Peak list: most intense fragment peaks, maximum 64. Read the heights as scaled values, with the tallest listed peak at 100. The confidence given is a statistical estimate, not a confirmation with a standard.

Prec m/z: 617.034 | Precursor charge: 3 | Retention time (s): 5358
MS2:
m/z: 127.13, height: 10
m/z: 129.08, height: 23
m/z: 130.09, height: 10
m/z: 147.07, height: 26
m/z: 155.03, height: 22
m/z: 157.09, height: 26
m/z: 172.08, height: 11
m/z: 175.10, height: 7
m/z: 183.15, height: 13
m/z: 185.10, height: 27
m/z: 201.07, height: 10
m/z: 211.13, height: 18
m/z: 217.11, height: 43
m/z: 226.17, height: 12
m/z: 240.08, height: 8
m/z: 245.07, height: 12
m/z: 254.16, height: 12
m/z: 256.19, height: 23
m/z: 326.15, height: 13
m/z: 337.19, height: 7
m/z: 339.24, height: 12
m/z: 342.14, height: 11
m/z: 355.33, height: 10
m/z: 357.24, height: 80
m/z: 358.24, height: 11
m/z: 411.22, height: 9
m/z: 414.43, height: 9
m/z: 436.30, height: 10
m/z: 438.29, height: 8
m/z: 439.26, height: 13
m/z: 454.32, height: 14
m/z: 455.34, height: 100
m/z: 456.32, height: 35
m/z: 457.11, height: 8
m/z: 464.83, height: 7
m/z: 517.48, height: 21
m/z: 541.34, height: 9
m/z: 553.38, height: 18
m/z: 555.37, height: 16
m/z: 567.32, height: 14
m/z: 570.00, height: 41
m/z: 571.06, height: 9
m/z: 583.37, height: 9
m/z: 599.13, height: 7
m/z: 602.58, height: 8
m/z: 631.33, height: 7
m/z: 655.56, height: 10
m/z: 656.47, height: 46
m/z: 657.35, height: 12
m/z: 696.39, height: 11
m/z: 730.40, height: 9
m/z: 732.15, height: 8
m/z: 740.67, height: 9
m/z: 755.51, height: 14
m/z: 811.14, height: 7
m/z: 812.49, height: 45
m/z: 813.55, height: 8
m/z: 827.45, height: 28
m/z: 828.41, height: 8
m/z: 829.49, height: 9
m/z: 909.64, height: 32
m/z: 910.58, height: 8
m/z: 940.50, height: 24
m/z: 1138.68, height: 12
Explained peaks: 147.07 is y1; 357.24 is y3; 456.32 is y4; 555.37 is y5; 656.47 is y6; 755.51 is y7; 812.49 is y8; 909.64 is y9; 455.34 is y9^2+; 245.07 is b2; 827.45 is b7; 414.43 is b7^2+; 940.50 is b8; 129.08 is y1-H2O; 339.24 is y3-H2O; 438.29 is y4-H2O; 439.26 is y4-NH3; 217.11 is a2; 358.24 is y3 iso1; 657.35 is y6 iso1; 813.55 is y8 iso1; 828.41 is b7 iso1; 910.58 is y9 iso1
Plausible peptides: {"MIEKPLDLPGVTVVPLK": "high, 99%"}
Mods: none
Molecular formula: C86H149N19O23S
Monoisotopic mass: 1848.0794 Da
Explained intensity: 54%
Neutral mass: 1848.080 Da
Residues whose order the peaks leave open: M1-I2, E3-D7, P15-L16

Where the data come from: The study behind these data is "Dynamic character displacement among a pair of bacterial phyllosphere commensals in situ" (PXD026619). Organisms in this study: Rhizobium sp. Leaf68 and Sphingomonas sp. Leaf257. The protease used was trypsin. Instrument = Orbitrap Fusion; fragmentation = HCD. Low-resolution MS/MS; allow 0.5 m/z on fragment masses.